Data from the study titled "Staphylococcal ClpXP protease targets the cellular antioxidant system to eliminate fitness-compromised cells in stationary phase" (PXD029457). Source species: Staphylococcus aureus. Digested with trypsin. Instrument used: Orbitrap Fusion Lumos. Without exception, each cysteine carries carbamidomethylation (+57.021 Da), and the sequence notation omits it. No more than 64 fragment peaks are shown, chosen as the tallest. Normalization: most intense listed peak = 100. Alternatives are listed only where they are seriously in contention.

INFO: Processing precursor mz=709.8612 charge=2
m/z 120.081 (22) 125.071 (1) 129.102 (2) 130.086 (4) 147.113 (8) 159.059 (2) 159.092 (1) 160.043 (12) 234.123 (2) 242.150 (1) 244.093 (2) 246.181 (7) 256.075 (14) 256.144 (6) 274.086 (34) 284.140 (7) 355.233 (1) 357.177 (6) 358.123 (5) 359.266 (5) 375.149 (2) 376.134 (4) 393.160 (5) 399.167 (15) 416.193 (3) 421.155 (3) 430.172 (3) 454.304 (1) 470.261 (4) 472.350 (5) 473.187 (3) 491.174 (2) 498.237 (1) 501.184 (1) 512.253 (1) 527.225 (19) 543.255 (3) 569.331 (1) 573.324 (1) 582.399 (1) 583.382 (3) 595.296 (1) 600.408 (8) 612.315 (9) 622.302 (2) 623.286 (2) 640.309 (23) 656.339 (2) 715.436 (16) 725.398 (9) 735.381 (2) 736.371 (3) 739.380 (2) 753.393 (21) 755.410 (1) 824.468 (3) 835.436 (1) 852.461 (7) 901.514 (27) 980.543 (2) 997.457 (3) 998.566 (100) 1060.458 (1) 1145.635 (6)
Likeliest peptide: [Formyl]-MNFPWDQLLVK (probable)
Molecular formula: C67H99N15O17S | Share of listed intensity explained: 83% | Protein match: Probable quinol oxidase subunit 1 (qoxB, Q99V37) | Protein positions: 1-11 | Precursor neutral mass: 1417.708 Da | Residues whose order the peaks leave open: none
Peak labels:
m/z 120.081 (22)[imm(F)] 125.071 (1)[none] 129.102 (2)[y1-H2O] 130.086 (4)[y1-NH3] 147.113 (8)[y1] 159.059 (2)[none] 159.092 (1)[imm(W)] 160.043 (12)[b1] 234.123 (2)[none] 242.150 (1)[internal-QL] 244.093 (2)[internal-DQ] 246.181 (7)[y2] 256.075 (14)[b2-H2O] 256.144 (6)[internal-PW-CO] 274.086 (34)[b2] 284.140 (7)[internal-PW] 355.233 (1)[internal-QLL] 357.177 (6)[internal-DQL] 358.123 (5)[none] 359.266 (5)[y3] 375.149 (2)[none] 376.134 (4)[none] 393.160 (5)[a3] 399.167 (15)[internal-PWD] 416.193 (3)[none] 421.155 (3)[b3] 430.172 (3)[internal-WDQ] 454.304 (1)[internal-QLLV] 470.261 (4)[internal-DQLL] 472.350 (5)[y4] 473.187 (3)[none] 491.174 (2)[none] 498.237 (1)[none] 501.184 (1)[b4-NH3] 512.253 (1)[none] 527.225 (19)[internal-PWDQ] 543.255 (3)[internal-WDQL] 569.331 (1)[none] 573.324 (1)[y9²⁺] 582.399 (1)[none] 583.382 (3)[y5-NH3] 595.296 (1)[none] 600.408 (8)[y5] 612.315 (9)[none] 622.302 (2)[none] 623.286 (2)[none] 640.309 (23)[internal-PWDQL] 656.339 (2)[none] 715.436 (16)[y6] 725.398 (9)[none] 735.381 (2)[none] 736.371 (3)[none] 739.380 (2)[none] 753.393 (21)[internal-PWDQLL] 755.410 (1)[none] 824.468 (3)[none] 835.436 (1)[none] 852.461 (7)[none] 901.514 (27)[y7] 980.543 (2)[none] 997.457 (3)[none] 998.566 (100)[y8] 1060.458 (1)[b8] 1145.635 (6)[y9]